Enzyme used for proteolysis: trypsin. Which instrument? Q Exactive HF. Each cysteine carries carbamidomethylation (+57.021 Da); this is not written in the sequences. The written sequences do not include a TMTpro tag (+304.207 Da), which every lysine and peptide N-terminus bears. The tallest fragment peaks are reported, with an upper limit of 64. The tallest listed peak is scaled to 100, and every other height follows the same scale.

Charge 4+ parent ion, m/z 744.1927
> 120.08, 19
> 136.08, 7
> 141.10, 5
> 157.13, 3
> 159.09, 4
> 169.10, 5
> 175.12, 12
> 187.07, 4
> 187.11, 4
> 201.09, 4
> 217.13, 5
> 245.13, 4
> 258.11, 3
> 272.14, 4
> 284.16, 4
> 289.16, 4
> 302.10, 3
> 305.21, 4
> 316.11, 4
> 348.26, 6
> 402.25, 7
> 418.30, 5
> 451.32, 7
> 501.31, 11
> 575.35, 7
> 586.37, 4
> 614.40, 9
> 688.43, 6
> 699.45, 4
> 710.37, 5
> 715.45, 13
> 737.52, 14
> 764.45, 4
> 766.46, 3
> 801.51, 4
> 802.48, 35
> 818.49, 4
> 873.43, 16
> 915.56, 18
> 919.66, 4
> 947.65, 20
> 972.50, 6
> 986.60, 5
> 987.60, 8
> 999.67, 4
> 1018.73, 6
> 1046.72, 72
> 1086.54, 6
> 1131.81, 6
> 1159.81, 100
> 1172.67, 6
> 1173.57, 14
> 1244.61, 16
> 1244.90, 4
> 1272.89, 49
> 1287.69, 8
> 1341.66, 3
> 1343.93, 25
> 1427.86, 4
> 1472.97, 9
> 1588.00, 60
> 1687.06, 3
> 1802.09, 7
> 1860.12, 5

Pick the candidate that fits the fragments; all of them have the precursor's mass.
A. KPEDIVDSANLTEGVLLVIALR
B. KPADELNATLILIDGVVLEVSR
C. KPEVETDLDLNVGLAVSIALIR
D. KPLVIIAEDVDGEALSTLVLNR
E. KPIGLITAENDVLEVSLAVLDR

Option D: KPLVIIAEDVDGEALSTLVLNR.

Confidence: confident
Fragment ions:
175.12  y1
187.07  int GE
201.09  int AE
258.11  int GEA
272.14  y2-NH3
289.16  y2
302.10  int DGE
305.21  tag ion
316.11  int AED
402.25  y3
501.31  y4
614.40  y5
715.45  y6
737.52  b1
802.48  y7
915.56  y8
919.66  a3
947.65  b3
986.60  y9
1018.73  a4
1046.72  b4
1131.81  a5
1159.81  b5
1172.67  y11
1244.90  a6
1272.89  b6
1287.69  y12
1343.93  b7
1472.97  b8
1588.00  b9
1687.06  b10
1802.09  b11